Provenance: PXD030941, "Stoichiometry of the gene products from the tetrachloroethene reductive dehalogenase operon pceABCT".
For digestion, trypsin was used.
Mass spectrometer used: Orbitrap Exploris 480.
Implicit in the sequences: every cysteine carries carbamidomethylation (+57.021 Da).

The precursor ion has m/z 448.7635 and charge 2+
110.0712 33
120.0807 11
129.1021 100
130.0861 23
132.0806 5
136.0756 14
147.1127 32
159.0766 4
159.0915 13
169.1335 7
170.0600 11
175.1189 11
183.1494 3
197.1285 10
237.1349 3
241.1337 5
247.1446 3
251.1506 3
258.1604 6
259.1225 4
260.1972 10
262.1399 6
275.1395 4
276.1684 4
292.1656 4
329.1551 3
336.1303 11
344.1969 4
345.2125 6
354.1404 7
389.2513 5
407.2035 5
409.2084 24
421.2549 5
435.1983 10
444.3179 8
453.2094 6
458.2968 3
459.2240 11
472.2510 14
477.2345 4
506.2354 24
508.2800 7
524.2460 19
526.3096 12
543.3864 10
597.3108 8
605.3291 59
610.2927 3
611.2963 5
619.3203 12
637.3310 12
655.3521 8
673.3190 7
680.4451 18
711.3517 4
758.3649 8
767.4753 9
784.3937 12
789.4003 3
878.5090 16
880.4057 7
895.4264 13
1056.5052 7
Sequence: ESHVAILK
Posterior probability: 99%
Modified residues: none
Monoisotopic mass: 895.5127 Da
Error: -0.3 ppm
Backbone bonds with an ion: 7 of 7
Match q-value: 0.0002
Peptide ends: one end was not made by the enzyme
Residues whose order the peaks leave open: none
Fragment annotation:
110.0712 33 immonium H
120.0807 11 n/a
129.1021 100 y1-H2O
130.0861 23 y1-NH3
132.0806 5 n/a
136.0756 14 n/a
147.1127 32 y1
159.0766 4 n/a
159.0915 13 n/a
169.1335 7 n/a
170.0600 11 n/a
175.1189 11 n/a
183.1494 3 n/a
197.1285 10 n/a
237.1349 3 n/a
241.1337 5 n/a
247.1446 3 n/a
251.1506 3 n/a
258.1604 6 n/a
259.1225 4 n/a
260.1972 10 y2
262.1399 6 n/a
275.1395 4 n/a
276.1684 4 n/a
292.1656 4 n/a
329.1551 3 n/a
336.1303 11 b3-H2O
344.1969 4 n/a
345.2125 6 n/a
354.1404 7 b3
389.2513 5 n/a
407.2035 5 n/a
409.2084 24 n/a
421.2549 5 int(HVAI)
435.1983 10 b4-H2O
444.3179 8 y4
453.2094 6 b4
458.2968 3 n/a
459.2240 11 n/a
472.2510 14 n/a
477.2345 4 n/a
506.2354 24 b5-H2O
508.2800 7 n/a
524.2460 19 b5
526.3096 12 n/a
543.3864 10 y5
597.3108 8 n/a
605.3291 59 n/a
610.2927 3 n/a
611.2963 5 n/a
619.3203 12 b6-H2O
637.3310 12 b6
655.3521 8 n/a
673.3190 7 n/a
680.4451 18 y6
711.3517 4 n/a
758.3649 8 n/a
767.4753 9 y7
784.3937 12 n/a
789.4003 3 n/a
878.5090 16 n/a
880.4057 7 n/a
895.4264 13 n/a
1056.5052 7 n/a